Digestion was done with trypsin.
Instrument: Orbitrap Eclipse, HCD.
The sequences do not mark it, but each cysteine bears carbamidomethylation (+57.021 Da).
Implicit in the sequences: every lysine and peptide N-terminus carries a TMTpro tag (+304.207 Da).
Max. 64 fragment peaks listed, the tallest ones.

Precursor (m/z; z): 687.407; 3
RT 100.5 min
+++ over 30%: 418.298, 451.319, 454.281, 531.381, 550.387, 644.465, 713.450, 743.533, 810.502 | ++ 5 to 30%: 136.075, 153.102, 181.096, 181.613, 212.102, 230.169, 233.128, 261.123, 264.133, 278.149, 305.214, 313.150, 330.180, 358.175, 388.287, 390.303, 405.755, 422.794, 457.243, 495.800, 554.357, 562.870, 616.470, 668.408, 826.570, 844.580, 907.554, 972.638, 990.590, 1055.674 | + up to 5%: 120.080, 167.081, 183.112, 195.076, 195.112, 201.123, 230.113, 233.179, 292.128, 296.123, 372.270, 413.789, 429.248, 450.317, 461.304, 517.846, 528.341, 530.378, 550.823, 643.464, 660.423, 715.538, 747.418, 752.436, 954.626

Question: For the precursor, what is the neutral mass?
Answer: The value is 2059.199 Da, the product of (m/z − 1.00728) and 3.

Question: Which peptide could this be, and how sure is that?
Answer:
- ILIVTQT(ph)PPYVK: 99%

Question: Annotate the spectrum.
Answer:
451.319: y1 +K
550.387: y2 +V
713.450: y3 +Y
810.502: y4 +P
405.755: y4^2
907.554: y5 +P
454.281: y5^2
418.298: b1 +I
531.381: b2 +L
644.465: b3 +I
743.533: b4 +V
844.580: b5 +T
972.638: b6 +Q
990.590: y6-H3PO4
495.800: y6-H3PO4^2
826.570: b5-H2O
954.626: b6-H2O
1055.674: b7-H3PO4
390.303: a1
616.470: a3
715.538: a4
183.112: int. VT-H2O
195.112: int. PP
201.123: int. VT
212.102: int. TQ-H2O
230.113: int. TQ
233.128: int. PY-CO
261.123: int. PY
358.175: int. PPY
457.243: int. PPYV
136.075: immonium Y
305.214: tag ion

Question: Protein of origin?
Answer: La-related protein 1B (LARP1B, Q659C4), residues 448 to 459.

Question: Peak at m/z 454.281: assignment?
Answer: The peak at m/z 454.281 comes from y5^2, that is, the last 5 residues (PPYVK), charge 2+.